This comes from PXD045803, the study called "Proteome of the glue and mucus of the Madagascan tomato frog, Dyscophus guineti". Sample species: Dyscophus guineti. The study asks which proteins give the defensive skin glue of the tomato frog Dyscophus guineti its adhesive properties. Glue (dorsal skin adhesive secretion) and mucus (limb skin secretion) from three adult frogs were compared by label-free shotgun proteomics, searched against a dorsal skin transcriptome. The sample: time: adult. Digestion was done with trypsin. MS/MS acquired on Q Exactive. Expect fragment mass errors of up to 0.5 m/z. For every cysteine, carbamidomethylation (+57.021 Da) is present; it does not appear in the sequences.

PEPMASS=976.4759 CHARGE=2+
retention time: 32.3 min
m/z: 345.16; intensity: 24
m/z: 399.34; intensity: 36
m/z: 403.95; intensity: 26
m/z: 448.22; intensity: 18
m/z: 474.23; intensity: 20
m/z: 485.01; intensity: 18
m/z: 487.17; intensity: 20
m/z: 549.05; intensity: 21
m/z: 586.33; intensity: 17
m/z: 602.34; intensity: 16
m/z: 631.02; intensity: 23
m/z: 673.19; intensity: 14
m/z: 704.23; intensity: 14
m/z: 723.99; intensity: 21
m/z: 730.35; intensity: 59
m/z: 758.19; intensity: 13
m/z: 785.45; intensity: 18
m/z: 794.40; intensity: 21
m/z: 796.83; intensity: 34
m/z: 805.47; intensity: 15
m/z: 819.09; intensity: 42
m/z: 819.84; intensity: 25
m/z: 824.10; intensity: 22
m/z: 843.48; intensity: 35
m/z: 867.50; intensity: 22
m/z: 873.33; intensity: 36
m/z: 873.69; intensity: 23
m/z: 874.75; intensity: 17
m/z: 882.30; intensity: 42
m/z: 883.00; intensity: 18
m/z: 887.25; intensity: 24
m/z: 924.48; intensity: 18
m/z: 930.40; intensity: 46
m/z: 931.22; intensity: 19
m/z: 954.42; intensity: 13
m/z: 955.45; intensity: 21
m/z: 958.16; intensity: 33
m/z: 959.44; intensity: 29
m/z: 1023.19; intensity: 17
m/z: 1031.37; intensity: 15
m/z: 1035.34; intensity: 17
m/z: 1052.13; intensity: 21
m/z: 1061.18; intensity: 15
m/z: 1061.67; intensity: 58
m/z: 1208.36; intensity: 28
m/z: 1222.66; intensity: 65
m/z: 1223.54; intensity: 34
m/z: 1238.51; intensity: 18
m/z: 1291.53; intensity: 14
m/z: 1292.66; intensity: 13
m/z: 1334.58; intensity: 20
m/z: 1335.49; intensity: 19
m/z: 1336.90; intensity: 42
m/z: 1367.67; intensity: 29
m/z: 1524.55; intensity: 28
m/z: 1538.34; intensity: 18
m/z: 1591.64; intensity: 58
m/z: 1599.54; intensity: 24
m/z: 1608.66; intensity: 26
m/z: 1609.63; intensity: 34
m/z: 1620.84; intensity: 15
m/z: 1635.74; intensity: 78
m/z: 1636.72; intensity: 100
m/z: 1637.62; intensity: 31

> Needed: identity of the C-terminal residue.
K, that is, lysine.

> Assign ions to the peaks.
| m/z | ion |
|---|---|
| 345.16 | y3 |
| 586.33 | y6 |
| 673.19 | y7 |
| 730.35 | y8 |
| 843.48 | y9 |
| 873.33 | b8-18 |
| 882.30 | y17^2 |
| 930.40 | y10 |
| 931.22 | y10 isotope |
| 1061.67 | y11 |
| 1222.66 | b11 |
| 1223.54 | b11 isotope |
| 1334.58 | y13 |
| 1335.49 | y13 isotope |
| 1635.74 | y16 |

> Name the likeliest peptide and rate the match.
1) GMKPGM[+15.9949]SWMSIGSLGAPTK, probable

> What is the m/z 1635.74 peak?
m/z 1635.74 is labelled y16, which refers to the last 16 residues (PGMSWMSIGSLGAPTK), charge 1+.

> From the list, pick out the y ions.
y3, y6, y7, y8, y9, y10, y11, y13, y16 and y17.

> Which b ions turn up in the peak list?
b11.

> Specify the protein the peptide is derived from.
PRIT domain-containing protein (A0AAU7BBB6), residues 2630 to 2648.